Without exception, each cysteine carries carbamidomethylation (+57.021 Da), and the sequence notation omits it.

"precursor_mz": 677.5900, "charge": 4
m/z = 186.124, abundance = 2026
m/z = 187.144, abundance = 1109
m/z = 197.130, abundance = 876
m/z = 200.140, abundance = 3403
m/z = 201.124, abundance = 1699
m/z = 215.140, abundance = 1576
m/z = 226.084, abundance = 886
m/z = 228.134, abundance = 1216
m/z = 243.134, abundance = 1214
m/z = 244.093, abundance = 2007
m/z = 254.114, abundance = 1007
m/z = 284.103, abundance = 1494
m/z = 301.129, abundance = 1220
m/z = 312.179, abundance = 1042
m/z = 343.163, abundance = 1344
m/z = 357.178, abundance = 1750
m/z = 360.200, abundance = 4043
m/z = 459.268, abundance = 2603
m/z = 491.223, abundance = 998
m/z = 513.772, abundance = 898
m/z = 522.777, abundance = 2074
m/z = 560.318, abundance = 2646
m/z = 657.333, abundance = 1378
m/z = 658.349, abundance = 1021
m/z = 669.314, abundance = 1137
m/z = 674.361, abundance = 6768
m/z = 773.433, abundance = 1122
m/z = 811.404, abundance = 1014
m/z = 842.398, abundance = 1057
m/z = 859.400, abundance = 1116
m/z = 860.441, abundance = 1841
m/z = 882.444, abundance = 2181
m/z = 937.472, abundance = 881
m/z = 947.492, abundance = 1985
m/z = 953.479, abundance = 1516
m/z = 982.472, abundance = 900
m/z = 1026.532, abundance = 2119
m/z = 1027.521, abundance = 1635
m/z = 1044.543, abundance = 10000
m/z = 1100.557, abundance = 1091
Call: WNSAVDSVFTTIENVPSSVNTVANR
P(correct): 90%
Modifications: none
Molecular formula: C117H183N33O41
Calculated monoisotopic mass: 2706.3249 Da
Bonds covered: 9 of 24
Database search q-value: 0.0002
Measured neutral mass: 2706.331 Da
Residues whose order the peaks leave open: W1-N2, S3-V8, F9-V15, A23-R25
Peak labels:
internal TI-CO 187.144
internal VP 197.130
internal TV 201.124
internal TI 215.140
internal EN-H2O 226.084
internal IE 243.134
internal EN 244.093
b2-NH3 284.103
b2 301.129
internal ENV 343.163
internal IEN 357.178
y3 360.200
y4 459.268
y10-H2O²⁺ 513.772
y10²⁺ 522.777
y5 560.318
y6-NH3 657.333
y6 674.361
y7 773.433
b8 859.400
y9 947.492
y10-H2O 1026.532
y10-NH3 1027.521
y10 1044.543

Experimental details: Proteins were digested with trypsin. The peptide ions were fragmented by HCD.